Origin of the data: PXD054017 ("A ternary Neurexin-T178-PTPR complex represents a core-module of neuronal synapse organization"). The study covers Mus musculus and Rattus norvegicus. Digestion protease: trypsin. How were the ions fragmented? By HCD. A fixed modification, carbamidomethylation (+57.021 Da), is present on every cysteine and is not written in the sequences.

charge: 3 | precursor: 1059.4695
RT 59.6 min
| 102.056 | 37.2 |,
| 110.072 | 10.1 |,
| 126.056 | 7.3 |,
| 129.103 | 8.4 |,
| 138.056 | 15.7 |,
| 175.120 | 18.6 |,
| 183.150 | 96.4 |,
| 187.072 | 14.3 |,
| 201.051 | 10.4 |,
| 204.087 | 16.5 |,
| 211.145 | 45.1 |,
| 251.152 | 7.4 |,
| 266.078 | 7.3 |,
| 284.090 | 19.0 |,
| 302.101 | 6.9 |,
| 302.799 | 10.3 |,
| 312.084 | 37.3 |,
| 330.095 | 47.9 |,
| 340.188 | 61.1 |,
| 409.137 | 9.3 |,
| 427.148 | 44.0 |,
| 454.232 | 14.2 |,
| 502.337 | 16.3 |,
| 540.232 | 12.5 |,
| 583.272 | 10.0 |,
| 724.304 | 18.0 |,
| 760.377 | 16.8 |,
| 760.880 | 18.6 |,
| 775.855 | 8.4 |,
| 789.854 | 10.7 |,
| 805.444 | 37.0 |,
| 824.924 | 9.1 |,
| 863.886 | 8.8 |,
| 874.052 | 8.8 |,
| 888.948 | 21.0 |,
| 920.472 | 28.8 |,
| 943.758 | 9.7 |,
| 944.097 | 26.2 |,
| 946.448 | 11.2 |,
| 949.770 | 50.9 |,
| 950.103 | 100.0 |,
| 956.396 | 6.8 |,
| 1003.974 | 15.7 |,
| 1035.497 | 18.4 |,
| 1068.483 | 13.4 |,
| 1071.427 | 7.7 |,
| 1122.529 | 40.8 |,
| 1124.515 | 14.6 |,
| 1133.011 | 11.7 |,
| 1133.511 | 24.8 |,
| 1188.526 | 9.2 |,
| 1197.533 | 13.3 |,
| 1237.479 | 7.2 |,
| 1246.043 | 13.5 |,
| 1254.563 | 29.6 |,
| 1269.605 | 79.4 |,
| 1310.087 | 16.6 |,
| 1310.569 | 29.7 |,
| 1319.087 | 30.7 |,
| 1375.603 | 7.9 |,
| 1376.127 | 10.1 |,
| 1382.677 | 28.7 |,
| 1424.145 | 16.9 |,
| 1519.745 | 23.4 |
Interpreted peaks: y1 +R = 175.120, y4 +LTI = 502.337, y7 +SSE = 805.444, y8 +D = 920.472, y9 +D = 1035.497, y10 +S = 1122.529, y11 +F = 1269.605, y12 +I = 1382.677, y13 +H = 1519.745, y13++ = 760.377, y15++ +EK = 888.948, y16++ +D = 946.448, y17++ +D = 1003.974, y18++ +E = 1068.483, y19++ +E = 1133.011, y20++ +E = 1197.533, y21++ +N = 1254.563, y22++ +E = 1319.087, y23++ +I = 1375.603, y24++ +P = 1424.145, y24+++ = 949.770, b2 +(+27.99)-DG = 201.051, b3 +E = 330.095, b4 +P = 427.148, b5 +I = 540.232, y19-NH3++ = 1124.515, y20-H2O++ = 1188.526, y21-NH3++ = 1246.043, y22-H2O++ = 1310.087, y22-NH3++ = 1310.569, b3-H2O = 312.084, b4-H2O = 409.137, a3 = 302.101, int. PI-CO = 183.150, int. GE = 187.072, int. PI = 211.145, int. HI = 251.152, int. EPI = 340.188, int. PIEN = 454.232, int. PIENE = 583.272, imm. E = 102.056, imm. H = 110.072, y13++ isotope = 760.880, y24+++ isotope = 950.103, y19++ isotope = 1133.511
Plausible peptides:
- (+27.99)-DGEPIENEEEDDEKHIFSDDSSELTIR	very likely, 90%
PTMs: formylation on the N-terminus
Elemental formula: C131H198N34O58
Measured neutral mass: 3175.387 Da